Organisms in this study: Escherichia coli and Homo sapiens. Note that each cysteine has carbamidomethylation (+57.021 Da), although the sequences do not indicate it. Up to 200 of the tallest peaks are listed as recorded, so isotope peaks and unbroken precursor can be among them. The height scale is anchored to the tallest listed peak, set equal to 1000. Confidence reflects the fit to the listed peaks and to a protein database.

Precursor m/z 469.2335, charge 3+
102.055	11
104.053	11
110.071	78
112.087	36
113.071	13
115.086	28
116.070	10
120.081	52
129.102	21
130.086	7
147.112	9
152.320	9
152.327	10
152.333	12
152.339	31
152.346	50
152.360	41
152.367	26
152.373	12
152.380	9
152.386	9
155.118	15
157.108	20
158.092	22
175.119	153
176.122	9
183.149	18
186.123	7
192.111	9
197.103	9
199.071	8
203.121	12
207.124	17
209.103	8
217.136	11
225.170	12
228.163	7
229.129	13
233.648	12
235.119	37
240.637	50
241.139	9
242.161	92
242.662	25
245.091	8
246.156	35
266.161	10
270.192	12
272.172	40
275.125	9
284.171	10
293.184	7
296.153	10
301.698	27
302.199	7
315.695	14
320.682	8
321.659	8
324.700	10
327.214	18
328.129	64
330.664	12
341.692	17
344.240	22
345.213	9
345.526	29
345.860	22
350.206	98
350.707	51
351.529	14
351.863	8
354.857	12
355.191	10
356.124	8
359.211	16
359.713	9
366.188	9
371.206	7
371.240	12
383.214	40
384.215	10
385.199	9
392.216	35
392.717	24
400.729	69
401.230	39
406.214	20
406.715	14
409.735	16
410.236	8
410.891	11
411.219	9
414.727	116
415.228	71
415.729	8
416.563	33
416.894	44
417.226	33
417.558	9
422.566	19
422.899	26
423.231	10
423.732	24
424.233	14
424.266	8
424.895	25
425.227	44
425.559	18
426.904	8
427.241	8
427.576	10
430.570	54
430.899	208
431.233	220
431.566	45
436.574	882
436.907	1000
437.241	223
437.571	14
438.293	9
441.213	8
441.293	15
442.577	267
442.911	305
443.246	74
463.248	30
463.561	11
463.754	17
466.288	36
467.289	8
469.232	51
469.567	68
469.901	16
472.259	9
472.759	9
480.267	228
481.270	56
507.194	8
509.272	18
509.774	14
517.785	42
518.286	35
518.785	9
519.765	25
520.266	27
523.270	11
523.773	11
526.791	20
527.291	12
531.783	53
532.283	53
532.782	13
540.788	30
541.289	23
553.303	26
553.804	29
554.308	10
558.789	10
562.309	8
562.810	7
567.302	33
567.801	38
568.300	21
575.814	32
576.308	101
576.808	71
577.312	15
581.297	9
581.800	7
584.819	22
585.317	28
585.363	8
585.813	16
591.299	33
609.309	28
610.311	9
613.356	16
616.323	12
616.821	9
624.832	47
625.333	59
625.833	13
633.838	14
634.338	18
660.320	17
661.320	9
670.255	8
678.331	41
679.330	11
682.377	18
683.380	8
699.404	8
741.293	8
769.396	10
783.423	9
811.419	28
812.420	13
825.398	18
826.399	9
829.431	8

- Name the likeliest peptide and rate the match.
  RIGRFS[+79.9663]EPHAR - 0.99

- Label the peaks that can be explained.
    436.907 parent-H3PO4(3+) 13C
  436.574 parent-H3PO4(3+)
  480.267 y4
  437.241 parent-H3PO4(3+) 13C2
  175.119 y1
  414.727 b7-H3PO4(2+)
  576.308 y10-H3PO4(2+)
  350.206 b6-H3PO4(2+)
  242.161 b4(2+)
  110.071 immonium H
  576.808 y10-H3PO4(2+) 13C
  415.228 b7-H3PO4(2+) 13C
  469.567 parent(3+) 13C
  481.270 y4 13C
  531.783 b9-H3PO4(2+)
  532.283 b9-H3PO4(2+) 13C
  120.081 immonium F
  469.232 parent(3+)
  350.707 b6-H3PO4(2+) 13C
  240.637 y4(2+)
  678.331 y6-H3PO4
  383.214 y3
  567.801 b10-H3PO4(2+) 13C
  112.087 immonium R-NH3
  466.288 b4-NH3
  246.156 y2
  591.299 y5-H2O
  567.302 b10-H3PO4(2+)
  609.309 y5
  520.266 y9-H3PO4(2+) 13C
  519.765 y9-H3PO4(2+)
  242.662 b4(2+) 13C
  158.092 y1-NH3
  568.300 b10-H3PO4(2+) 13C2
  157.108 y1-H2O
  825.398 y7-H3PO4
  327.214 b3
  613.356 b5-NH3
  469.901 parent(3+) 13C2
  577.312 y10-H3PO4(2+) 13C2
  315.695 b5(2+)
  437.571 parent-H3PO4(3+) 13C3
  229.129 y2-NH3
  532.782 b9-H3PO4(2+) 13C2
  270.192 b2
  233.648 b4-NH3(2+)
  102.055 immonium E
  679.330 y6-H3PO4 13C
  463.561 parent-NH3(3+)
  296.153 y5-H2O(2+)
  384.215 y3 13C
  366.188 y3-NH3
  826.399 y7-H3PO4 13C
  176.122 y1 13C
  241.139 y4(2+) 13C
  192.111 y3(2+)
  610.311 y5 13C
  415.729 b7-H3PO4(2+) 13C2
  699.404 b6-H3PO4
  467.289 b4-NH3 13C